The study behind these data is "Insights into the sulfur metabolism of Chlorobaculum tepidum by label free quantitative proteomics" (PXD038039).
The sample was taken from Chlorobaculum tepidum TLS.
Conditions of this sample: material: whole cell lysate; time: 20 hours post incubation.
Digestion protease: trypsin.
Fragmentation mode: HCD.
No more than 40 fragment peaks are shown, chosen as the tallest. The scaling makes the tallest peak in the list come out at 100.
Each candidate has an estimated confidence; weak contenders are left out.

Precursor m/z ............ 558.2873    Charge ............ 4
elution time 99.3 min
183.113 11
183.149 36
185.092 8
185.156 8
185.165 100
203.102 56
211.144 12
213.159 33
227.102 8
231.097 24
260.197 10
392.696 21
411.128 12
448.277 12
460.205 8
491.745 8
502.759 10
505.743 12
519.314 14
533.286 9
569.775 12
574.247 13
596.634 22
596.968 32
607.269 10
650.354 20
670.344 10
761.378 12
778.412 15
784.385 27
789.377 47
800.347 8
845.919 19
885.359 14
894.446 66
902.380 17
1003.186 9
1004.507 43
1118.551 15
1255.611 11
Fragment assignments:
260.197 → y(2) +LK
448.277 → y(4) +ST
519.314 → y(5) +A
650.354 → y(6) +M
778.412 → y(7) +Q
1004.507 → y(9) +PE
502.759 → y(9)(2+)
1118.551 → y(10) +N
1255.611 → y(11) +H
789.377 → y(15)(2+)
845.919 → y(16)(2+) +L
894.446 → y(17)(2+) +P
596.634 → y(17)(3+)
213.159 → b(2) +IV
185.165 → a(2)
183.149 → int PL-28
203.102 → int TE-28
211.144 → int PL
227.102 → int EP
231.097 → int TE
460.205 → int AHHN
533.286 → int PLGGAH
596.968 → y(17)(3+) iso1
Sequence: IVTEPLGGAHHNPEQMASTLK, probability 99%
Calculated mass: 2229.1212 Da; Error: -0.5 ppm; Matched intensity: 75%; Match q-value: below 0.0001; From protein: Acetyl-coenzyme A carboxylase carboxyl transferase subunit alpha (accA, Q8KG09); Protein positions: 279-299; Measured neutral mass: 2229.120 Da; Order not fixed by the main ion series: I1-V2, T3-E4, G7-H10, P13-E14, S18-T19, L20-K21